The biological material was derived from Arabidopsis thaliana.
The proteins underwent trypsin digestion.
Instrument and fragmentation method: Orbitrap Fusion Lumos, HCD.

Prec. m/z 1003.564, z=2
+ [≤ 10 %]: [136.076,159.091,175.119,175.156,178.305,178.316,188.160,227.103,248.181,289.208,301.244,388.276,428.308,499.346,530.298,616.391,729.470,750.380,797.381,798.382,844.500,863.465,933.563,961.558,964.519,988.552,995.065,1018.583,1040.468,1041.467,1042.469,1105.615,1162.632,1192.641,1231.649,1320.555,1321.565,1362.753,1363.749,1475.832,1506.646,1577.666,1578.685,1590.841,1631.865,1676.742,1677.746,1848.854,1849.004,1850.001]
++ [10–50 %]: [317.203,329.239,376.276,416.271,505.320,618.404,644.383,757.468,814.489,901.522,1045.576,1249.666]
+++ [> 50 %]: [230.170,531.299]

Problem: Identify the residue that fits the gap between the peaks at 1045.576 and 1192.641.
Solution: The peaks are 147.065 apart, matching phenylalanine (F) with residue mass 147.068.

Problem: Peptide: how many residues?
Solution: A total of 15 residues.

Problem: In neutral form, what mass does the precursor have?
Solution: Subtract 1.00728 from the m/z and multiply the result by 2: 2005.113 Da.

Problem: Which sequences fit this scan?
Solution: (tmt)-SVDIIGFGSGPELEK(tmt)
Probability correct: 99%

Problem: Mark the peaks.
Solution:
ion	m/z
int. PE	227.103
intact tag	230.170
a1	289.208
b1	317.203
y1	376.276
a2	388.276
b2	416.271
y2	505.320
b3	531.299
a4	616.391
y3	618.404
b4	644.383
a5	729.470
b5	757.468
b6	814.489
y5	844.500
y6	901.522
a7	933.563
b7	961.558
y7	988.552
b8	1018.583
y8	1045.576
b9	1105.615
b10	1162.632
y9	1192.641
y10-H2O	1231.649
y10	1249.666
y11	1362.753
y11 isotope	1363.749
y12	1475.832

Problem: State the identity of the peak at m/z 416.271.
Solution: m/z 416.271: b2, the first 2 residues (SV), charge 1+.

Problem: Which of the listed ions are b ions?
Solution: b1, b2, b3, b4, b5, b6, b7, b8, b9 and b10.

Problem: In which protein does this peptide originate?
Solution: Leucine aminopeptidase 2, chloroplastic (LAP2, Q944P7), residues 239 to 253 (not unique: other genes encoding it, 2).